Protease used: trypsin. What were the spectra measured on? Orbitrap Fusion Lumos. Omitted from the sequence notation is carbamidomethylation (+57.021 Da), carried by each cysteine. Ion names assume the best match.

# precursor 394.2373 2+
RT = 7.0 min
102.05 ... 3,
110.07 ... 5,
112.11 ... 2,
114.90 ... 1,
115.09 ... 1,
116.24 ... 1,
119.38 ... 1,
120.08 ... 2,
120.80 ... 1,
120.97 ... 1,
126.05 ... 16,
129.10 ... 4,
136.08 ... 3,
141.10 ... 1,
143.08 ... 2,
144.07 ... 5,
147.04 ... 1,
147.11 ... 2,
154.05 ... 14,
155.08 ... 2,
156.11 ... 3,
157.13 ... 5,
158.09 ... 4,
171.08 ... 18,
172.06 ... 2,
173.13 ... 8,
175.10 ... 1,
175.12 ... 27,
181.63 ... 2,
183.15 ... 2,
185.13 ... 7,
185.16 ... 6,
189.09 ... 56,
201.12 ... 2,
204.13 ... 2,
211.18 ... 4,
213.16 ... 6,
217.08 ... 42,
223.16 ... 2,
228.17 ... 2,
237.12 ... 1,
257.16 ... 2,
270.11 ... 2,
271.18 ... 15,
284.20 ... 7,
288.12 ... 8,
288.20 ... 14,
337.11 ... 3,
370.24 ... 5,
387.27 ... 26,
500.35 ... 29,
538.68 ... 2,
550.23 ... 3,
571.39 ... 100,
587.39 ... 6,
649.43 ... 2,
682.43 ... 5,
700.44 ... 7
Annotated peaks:
175.12: y1 +R
288.20: y2 +L
387.27: y3 +V
500.35: y4 +L
571.39: y5 +A
700.44: y6 +E
217.08: b2 +SE
288.12: b3 +A
158.09: y1-NH3
271.18: y2-NH3
370.24: y3-NH3
682.43: y6-H2O
270.11: b3-H2O
189.09: a2
157.13: int. AL-CO
185.13: int. AL
185.16: int. LV-CO
213.16: int. LV
284.20: int. ALV
102.05: immonium E
Interpretation: SEALVLR (low); alternatively SEALVIR (low)
Observed mass: 786.460 Da